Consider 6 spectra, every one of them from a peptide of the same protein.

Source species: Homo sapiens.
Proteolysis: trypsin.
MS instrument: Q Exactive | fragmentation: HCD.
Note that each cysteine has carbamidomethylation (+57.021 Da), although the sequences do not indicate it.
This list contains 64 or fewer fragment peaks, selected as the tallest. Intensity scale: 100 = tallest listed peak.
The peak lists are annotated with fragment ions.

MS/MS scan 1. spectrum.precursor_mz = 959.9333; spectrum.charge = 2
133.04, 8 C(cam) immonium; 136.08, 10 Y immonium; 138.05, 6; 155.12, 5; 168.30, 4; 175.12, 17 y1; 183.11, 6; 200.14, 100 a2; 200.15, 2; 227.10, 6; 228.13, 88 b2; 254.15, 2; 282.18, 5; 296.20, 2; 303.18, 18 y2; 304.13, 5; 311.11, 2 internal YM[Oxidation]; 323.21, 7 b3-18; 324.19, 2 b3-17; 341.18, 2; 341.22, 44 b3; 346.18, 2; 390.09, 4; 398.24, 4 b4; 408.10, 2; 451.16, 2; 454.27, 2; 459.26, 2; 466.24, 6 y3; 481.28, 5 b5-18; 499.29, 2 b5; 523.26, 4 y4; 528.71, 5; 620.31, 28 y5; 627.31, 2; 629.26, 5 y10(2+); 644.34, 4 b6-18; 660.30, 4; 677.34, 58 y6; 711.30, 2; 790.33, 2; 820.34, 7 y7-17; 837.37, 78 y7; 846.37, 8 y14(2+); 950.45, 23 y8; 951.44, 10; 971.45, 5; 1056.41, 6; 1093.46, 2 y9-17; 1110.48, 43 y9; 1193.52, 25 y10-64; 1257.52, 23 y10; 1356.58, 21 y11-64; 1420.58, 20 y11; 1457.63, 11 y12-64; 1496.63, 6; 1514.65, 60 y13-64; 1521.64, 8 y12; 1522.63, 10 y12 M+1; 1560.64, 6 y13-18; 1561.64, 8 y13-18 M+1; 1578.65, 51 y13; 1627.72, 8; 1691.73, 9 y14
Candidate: NLIGTYM[Oxidation]CICGPGYQR (0.99)

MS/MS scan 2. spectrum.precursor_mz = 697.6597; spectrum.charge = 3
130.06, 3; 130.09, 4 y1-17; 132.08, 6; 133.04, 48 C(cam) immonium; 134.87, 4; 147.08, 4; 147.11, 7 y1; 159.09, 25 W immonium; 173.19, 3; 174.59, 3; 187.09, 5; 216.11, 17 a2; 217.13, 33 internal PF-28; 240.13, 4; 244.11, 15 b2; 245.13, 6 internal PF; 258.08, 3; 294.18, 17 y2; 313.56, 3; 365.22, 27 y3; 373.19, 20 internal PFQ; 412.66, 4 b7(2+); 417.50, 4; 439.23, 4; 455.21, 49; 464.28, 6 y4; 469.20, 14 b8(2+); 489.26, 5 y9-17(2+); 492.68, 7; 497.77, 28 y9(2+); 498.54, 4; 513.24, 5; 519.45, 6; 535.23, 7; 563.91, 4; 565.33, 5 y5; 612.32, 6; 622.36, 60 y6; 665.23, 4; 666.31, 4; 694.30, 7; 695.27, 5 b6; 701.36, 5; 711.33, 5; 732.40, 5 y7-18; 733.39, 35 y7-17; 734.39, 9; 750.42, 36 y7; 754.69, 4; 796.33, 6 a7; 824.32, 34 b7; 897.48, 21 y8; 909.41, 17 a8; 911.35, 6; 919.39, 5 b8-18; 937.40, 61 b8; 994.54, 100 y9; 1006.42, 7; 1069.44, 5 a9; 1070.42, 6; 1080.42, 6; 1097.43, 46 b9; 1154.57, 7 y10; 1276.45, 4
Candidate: GWGPHCEICPFQGTVAFK (0.99)

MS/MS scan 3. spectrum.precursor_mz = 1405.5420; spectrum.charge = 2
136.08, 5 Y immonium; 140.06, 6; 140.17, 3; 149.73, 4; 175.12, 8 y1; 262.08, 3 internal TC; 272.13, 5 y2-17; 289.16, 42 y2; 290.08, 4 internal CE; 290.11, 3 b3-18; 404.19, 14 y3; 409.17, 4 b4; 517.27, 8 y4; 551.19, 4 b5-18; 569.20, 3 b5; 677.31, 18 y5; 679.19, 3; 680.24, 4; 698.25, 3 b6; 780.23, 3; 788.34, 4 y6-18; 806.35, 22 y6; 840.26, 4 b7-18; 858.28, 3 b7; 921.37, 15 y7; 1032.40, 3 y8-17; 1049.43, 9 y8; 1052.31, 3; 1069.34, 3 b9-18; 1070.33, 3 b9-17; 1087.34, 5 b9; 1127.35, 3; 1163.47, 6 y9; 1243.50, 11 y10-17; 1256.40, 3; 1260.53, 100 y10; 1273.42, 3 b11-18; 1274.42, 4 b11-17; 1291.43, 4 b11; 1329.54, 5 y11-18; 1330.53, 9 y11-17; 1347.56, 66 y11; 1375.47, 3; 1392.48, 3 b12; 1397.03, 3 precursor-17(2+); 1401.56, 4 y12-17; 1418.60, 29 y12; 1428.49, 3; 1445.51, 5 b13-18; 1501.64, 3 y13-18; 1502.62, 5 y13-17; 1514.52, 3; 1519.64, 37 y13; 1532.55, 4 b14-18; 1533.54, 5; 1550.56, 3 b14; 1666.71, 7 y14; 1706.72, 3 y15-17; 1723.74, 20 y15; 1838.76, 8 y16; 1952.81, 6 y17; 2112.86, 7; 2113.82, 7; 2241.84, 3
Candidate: GSYTCECNDGFTASPNQDECLDNR (0.99)

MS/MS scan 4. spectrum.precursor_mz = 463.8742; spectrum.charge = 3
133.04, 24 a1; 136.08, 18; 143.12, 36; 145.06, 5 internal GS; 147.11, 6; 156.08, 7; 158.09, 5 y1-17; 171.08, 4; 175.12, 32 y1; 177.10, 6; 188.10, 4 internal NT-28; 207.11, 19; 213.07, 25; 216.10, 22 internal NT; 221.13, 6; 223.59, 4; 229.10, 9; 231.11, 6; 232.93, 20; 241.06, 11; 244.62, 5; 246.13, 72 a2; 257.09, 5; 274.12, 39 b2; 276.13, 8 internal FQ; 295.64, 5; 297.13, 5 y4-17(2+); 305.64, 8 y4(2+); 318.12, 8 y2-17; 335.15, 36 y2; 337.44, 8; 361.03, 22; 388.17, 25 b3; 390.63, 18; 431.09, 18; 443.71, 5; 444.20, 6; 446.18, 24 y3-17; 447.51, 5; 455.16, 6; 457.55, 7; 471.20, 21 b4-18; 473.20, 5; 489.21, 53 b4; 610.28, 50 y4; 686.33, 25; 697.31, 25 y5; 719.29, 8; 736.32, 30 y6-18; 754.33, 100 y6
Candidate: CINTFGSFQCR (0.99)

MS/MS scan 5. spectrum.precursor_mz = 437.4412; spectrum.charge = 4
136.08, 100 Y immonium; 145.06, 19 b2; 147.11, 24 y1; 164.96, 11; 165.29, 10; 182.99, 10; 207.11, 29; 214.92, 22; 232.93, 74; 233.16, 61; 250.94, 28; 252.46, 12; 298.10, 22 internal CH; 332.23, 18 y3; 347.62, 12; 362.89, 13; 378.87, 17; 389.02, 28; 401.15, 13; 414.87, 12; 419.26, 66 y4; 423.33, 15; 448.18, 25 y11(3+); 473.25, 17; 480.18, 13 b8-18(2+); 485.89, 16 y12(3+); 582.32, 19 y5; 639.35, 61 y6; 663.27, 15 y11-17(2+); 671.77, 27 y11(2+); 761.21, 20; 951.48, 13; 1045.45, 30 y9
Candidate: GSFICHCDMGYSGKK (0.99)

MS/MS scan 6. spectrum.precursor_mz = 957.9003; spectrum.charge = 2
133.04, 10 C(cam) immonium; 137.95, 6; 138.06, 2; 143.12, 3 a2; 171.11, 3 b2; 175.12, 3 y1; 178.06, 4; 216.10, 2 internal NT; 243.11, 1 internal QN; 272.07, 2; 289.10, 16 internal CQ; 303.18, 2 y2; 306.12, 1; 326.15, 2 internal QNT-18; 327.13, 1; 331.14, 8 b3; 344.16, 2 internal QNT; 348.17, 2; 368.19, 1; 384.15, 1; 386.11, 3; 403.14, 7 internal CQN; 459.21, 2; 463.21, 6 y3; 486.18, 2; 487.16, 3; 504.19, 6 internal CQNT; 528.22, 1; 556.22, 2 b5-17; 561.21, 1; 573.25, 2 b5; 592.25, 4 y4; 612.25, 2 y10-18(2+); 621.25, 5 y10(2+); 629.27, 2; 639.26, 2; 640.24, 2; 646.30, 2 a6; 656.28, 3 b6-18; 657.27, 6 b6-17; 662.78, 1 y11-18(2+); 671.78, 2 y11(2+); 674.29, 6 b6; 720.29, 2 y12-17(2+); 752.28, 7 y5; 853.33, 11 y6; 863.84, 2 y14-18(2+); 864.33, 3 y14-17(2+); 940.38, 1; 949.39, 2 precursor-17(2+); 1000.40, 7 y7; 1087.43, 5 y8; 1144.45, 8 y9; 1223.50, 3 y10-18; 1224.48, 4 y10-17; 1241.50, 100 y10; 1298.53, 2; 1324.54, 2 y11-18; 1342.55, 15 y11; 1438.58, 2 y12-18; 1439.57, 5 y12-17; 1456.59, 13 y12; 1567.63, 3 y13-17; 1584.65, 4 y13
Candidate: GICQNTPGSFTCECQR (0.99)

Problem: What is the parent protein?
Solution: Fibrillin-1 (FBN1, P35555).